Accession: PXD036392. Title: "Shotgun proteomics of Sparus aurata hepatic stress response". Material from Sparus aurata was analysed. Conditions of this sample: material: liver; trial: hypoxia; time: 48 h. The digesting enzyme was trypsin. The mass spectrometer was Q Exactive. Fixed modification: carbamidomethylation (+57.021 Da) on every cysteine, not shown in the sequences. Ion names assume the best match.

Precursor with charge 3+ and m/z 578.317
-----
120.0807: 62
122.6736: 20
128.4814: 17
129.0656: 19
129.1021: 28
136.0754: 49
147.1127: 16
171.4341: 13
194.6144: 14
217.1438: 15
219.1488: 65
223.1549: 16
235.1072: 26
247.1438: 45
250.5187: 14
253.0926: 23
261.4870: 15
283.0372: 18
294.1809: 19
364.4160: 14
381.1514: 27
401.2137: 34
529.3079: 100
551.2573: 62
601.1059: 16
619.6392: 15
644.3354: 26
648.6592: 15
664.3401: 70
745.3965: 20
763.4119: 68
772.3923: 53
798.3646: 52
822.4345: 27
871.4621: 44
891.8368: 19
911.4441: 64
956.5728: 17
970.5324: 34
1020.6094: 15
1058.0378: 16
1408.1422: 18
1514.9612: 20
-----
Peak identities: {"y1": 147.1127, "y4": 529.3079, "y5": 644.3354, "y6": 772.3923, "y7": 871.4621, "y8": 970.5324, "b2": 253.0926, "b4": 381.1514, "b6": 551.2573, "b7": 664.3401, "b8": 763.4119, "y1-H2O": 129.1021, "b8-H2O": 745.3965, "int(GA)": 129.0656}
ID: DHGAVALVVVQDPERK, 99%
Mods: none
Calculated monoisotopic mass: 1731.9268 Da
Share of listed intensity explained: 44%
Protein's organism: Sparus aurata
Residues the ladder does not order: D1-H2, G3-A4, V5-A6, P13-R15